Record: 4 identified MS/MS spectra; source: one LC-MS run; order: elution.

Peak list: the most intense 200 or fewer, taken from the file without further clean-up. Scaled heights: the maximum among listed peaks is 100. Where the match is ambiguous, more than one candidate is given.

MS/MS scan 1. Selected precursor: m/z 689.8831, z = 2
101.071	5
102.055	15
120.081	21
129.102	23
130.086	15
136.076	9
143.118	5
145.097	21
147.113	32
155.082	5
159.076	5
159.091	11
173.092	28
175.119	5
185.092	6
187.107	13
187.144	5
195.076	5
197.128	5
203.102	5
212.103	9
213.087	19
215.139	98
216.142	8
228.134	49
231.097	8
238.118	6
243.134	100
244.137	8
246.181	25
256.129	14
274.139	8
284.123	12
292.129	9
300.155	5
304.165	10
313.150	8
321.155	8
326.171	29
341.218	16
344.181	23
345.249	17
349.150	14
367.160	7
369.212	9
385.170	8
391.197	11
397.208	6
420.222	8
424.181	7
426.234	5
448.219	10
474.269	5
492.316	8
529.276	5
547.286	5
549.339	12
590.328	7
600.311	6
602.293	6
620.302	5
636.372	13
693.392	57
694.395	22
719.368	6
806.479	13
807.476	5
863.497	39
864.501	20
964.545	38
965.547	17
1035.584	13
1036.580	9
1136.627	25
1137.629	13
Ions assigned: 147.113 = y1 +K | 246.181 = y2 +V | 345.249 = y3 +V | 492.316 = y4 +F | 549.339 = y5 +G | 636.372 = y6 +S | 693.392 = y7 +G | 806.479 = y8 +L | 863.497 = y9 +G | 964.545 = y10 +T | 1035.584 = y11 +A | 1136.627 = y12 +T | 243.134 = b2 +IE | 344.181 = b3 +T | 129.102 = y1-18 | 130.086 = y1-17 | 326.171 = b3-18 | 397.208 = b4-18 | 215.139 = a2 | 145.097 = internal TA-28 | 155.082 = internal TA-18 | 159.076 = internal TG | 173.092 = internal TA | 203.102 = internal ET-28 | 213.087 = internal ET-18 | 228.134 = internal GLG | 231.097 = internal ET | 256.129 = internal TAT-18 | 274.139 = internal TAT | 292.129 = internal SGF | 304.165 = internal GFV | 349.150 = internal GSGF | 391.197 = internal SGFV | 102.055 = imm E | 120.081 = imm F | 216.142 = a2 M+1 | 244.137 = b2 M+1 | 694.395 = y7 M+1 | 807.476 = y8 M+1 | 864.501 = y9 M+1 | 965.547 = y10 M+1 | 1036.580 = y11 M+1 | 1137.629 = y12 M+1
Call: IETATGLGSGFVVK
ID confidence: high
Explained intensity: 80% | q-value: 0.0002

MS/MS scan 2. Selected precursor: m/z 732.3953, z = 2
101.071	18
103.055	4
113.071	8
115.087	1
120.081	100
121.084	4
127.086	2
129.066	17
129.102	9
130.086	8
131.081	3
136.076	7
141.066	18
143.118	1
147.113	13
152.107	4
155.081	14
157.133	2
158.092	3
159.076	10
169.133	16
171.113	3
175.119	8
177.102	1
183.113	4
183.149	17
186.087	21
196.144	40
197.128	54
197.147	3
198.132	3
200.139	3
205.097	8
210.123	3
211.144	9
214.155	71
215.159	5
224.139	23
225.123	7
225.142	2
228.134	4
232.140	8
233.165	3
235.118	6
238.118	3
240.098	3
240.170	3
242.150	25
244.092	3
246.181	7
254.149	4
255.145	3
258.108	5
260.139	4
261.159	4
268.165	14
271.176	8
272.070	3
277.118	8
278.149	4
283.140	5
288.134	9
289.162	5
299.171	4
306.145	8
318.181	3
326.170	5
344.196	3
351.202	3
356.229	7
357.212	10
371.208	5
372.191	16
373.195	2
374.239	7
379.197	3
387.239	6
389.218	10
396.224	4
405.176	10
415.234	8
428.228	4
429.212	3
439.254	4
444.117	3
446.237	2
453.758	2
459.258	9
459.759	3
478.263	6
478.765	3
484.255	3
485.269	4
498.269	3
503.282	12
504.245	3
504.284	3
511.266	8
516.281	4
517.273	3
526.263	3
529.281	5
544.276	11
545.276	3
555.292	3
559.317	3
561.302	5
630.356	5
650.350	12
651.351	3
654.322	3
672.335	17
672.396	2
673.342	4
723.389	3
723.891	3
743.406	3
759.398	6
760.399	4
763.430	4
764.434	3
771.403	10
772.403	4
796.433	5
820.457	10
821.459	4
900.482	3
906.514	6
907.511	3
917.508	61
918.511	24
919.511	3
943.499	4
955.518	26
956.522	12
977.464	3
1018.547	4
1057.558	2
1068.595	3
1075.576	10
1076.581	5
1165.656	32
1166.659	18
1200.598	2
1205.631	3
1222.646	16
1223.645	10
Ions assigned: 147.113 = y1 +K | 246.181 = y2 +V | 374.239 = y3 +Q | 503.282 = y4 +E | 650.350 = y5 +F | 763.430 = y6 +L | 820.457 = y7 +G | 917.508 = y8 +P | 459.258 = y8(2+) | 1018.547 = y9 +T | 1075.576 = y10 +G | 1222.646 = y11 +F | 242.150 = b2 +QL | 389.218 = b3 +F | 446.237 = b4 +G | 129.102 = y1-18 | 130.086 = y1-17 | 356.229 = y3-18 | 357.212 = y3-17 | 485.269 = y4-18 | 900.482 = y8-17 | 1057.558 = y10-18 | 224.139 = b2-18 | 225.123 = b2-17 | 371.208 = b3-18 | 372.191 = b3-17 | 428.228 = b4-18 | 429.212 = b4-17 | 529.281 = b5-18 | 796.433 = b8-18 | 943.499 = b9-18 | 1200.598 = b11-18 | 101.071 = a1 | 214.155 = a2 | 723.389 = p-18(2+) | 723.891 = p-17(2+) | 127.086 = internal PG-28 | 131.081 = internal GT-28 | 141.066 = internal GT-18 | 143.118 = internal GL-28 | 155.081 = internal PG | 159.076 = internal GT | 171.113 = internal GL | 177.102 = internal FG-28 | 200.139 = internal QV-28 | 205.097 = internal FG | 228.134 = internal QV | 233.165 = internal LF-28 | 240.098 = internal EQ-18 | 258.108 = internal EQ | 261.159 = internal LF | 268.165 = internal PGL | 277.118 = internal FE | 288.134 = internal FGT-18 | 306.145 = internal FGT | 318.181 = internal LFG | 405.176 = internal FEQ | 415.234 = internal PGLF | 504.245 = internal FEQV | 544.276 = internal PGLFE | 672.335 = internal PGLFEQ | 120.081 = imm F | 121.084 = imm F M+1 | 215.159 = a2 M+1 | 225.142 = b2-18 M+1 | 373.195 = b3-17 M+1 | 459.759 = y8(2+) M+1 | 504.284 = y4 M+1 | 545.276 = internal PGLFE M+1 | 651.351 = y5 M+1 | 673.342 = internal PGLFEQ M+1 | 764.434 = y6 M+1 | 821.459 = y7 M+1 | 918.511 = y8 M+1 | 919.511 = y8 M+2 | 1076.581 = y10 M+1 | 1223.645 = y11 M+1
Call: QLFGTPGLFEQVK
ID confidence: fairly high
Explained intensity: 60% | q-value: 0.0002

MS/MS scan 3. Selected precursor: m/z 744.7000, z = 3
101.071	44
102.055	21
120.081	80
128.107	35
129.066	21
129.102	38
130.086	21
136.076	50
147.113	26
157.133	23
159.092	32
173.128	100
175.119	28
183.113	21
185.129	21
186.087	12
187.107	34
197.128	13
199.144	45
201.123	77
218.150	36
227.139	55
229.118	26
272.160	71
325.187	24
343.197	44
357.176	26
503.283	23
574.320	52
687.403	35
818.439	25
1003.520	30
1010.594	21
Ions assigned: 147.113 = y1 +K | 218.150 = y2 +A | 503.283 = y5 +DAV | 574.320 = y6 +A | 687.403 = y7 +I | 818.439 = y8 +M | 1003.520 = y10 +GQ | 201.123 = b2 +SI | 272.160 = b3 +A | 343.197 = b4 +A | 129.102 = y1-18 | 130.086 = y1-17 | 183.113 = b2-18 | 325.187 = b4-18 | 173.128 = a2 | 129.066 = internal AG | 157.133 = internal IA-28 | 185.129 = internal IA | 186.087 = internal GQ | 187.107 = internal VS | 229.118 = internal EV | 357.176 = internal ADAV | 101.071 = imm Q | 102.055 = imm E
Call: SIAAVSAGNDDEVGQMIADAVAK
ID confidence: fairly high
Explained intensity: 70% | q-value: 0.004 | Organism: Synechococcus sp.

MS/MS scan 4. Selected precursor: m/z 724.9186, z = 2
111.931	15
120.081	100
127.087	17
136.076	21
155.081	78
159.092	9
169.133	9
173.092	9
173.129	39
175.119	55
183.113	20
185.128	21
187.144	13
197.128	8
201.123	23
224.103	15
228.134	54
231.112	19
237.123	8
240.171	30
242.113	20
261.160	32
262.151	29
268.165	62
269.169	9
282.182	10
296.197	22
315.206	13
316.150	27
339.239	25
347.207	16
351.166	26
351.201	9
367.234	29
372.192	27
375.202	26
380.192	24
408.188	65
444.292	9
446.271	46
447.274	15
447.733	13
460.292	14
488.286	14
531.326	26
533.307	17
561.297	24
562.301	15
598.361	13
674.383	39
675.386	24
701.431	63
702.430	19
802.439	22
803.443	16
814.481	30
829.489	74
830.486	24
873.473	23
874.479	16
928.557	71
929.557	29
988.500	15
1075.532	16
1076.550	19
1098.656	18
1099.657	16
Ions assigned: 175.119 = y1 +R | 444.292 = y4 +GLV | 531.326 = y5 +S | 701.431 = y7 +GL | 829.489 = y8 +Q | 928.557 = y9 +V | 1098.656 = y11 +GL | 598.361 = y12(2+) +P | 351.166 = b4 | 408.188 = b5 +G | 155.081 = a2 | 380.192 = a5 | 268.165 = internal PGL | 367.234 = internal PGLV | 269.169 = internal PGL M+1 | 702.430 = y7 M+1 | 830.486 = y8 M+1 | 929.557 = y9 M+1 | 1099.657 = y11 M+1
Call: (pyro)-QAAPGLVQGLSGLVR
ID confidence: high
Explained intensity: 40% | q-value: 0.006

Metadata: Biological source: Synechococcus elongatus PCC 7942 = FACHB-805. Recorded for this sample: strain: PCC 7942; material: isolated thylakoid membranes; genotype: wild type; medium: BG11; treatment: growth light (40 µmol photons m-2 s-1); time: 14 days. The protease here was trypsin. Which instrument? Q Exactive.